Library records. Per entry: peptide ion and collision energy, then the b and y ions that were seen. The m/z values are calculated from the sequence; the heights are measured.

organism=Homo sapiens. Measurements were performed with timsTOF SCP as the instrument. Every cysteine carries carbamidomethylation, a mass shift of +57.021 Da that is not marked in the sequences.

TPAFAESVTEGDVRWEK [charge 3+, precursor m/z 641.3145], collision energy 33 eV
1218.611 (21) y10; 1119.543 (58) y9; 1018.495 (64) y8; 910.944 (50) y16(2+); 904.441 (34) b9; 889.453 (85) y7; 862.418 (40) y15(2+); 832.431 (26) y6;
826.899 (73) y14(2+); 823.894 (37) b15(2+); 753.365 (100) y13(2+); 717.847 (28) y12(2+); 717.404 (43) y5; 704.325 (58) b7; 653.325 (48) y11(2+); 618.336 (57) y4;
617.293 (72) b6; 609.809 (53) y10(2+); 560.275 (45) y9(2+); 509.751 (38) y8(2+); 488.250 (46) b5; 462.235 (75) y3; 445.230 (34) y7(2+); 417.213 (45) b4;
416.719 (63) y6(2+); 359.206 (42) y5(2+); 270.145 (38) b3

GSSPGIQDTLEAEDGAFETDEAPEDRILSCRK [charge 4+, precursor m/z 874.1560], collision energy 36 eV
1326.116 (8) y23(2+); 1205.053 (60) y21(2+); 1105.013 (61) y19(2+); 1085.511 (15) b11; 1047.500 (60) y18(2+); 1018.989 (34) y17(2+); 983.470 (73) y16(2+); 932.546 (60) y7;
909.936 (79) y15(2+); 845.415 (90) y14(2+); 843.384 (45) b9; 794.891 (79) y13(2+); 737.378 (57) y12(2+); 672.856 (100) y11(2+); 627.310 (51) b7; 499.251 (58) b6

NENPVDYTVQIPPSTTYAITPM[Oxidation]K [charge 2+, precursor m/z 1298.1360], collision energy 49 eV
1322.666 (83) y12; 1273.606 (45) b11; 1160.522 (46) b10; 1032.463 (39) b9; 832.347 (77) b7; 669.284 (55) b6; 605.333 (100) y5

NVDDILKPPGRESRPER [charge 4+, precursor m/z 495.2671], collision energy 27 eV
711.402 (42) y12(2+); 654.860 (60) y11(2+); 590.813 (59) y10(2+); 525.285 (33) b10(2+); 444.173 (37) b4; 401.214 (47) y3; 322.677 (100) y5(2+)

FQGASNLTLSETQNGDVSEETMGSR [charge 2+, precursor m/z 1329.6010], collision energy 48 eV
1281.538 (100) y12; 1249.606 (45) b12; 932.484 (71) b9; 896.378 (65) y8; 819.400 (51) b8; 680.303 (8) y6; 551.261 (63) y5; 491.225 (70) b5;
450.213 (65) y4; 319.172 (58) y3